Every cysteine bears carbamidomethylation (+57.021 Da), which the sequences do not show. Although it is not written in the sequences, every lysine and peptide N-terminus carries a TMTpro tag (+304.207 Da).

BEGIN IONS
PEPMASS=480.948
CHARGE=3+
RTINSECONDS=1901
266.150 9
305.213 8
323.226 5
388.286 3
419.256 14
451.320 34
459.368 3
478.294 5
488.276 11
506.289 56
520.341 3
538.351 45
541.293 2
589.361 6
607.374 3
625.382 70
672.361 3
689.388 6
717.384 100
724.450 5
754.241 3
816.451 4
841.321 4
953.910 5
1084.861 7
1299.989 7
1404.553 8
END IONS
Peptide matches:
- NSPNVSSK - 99%
Chemical formula: C49[13C]14H107N13[15N]4O20
Backbone bonds with an ion: 6 of 7
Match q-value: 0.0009
Protein match: MTOR-associated protein MEAK7 (MEAK7, Q6P9B6)
Measured neutral mass: 1439.822 Da
Ions assigned: 305.213 [cleaved tag], 419.256 [b1], 451.320 [y1], 478.294 [a2], 488.276 [b2-H2O], 506.289 [b2], 520.341 [y2-H2O], 538.351 [y2], 607.374 [y3-H2O], 625.382 [y3], 689.388 [a4], 717.384 [b4], 724.450 [y4], 816.451 [b5]

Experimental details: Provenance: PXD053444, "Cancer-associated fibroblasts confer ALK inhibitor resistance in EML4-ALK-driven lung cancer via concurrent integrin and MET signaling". The biological material was derived from Homo sapiens. Conditions of this sample: run type: fraction series; extract: whole proteome (no phospho-enrichment); tmt channels: vehicle (DMSO) or ALK inhibitor (AL1), monoculture or coculture with fibroblasts, 4 replicates each; fraction: 15. For digestion, trypsin was used. MS used: Q Exactive.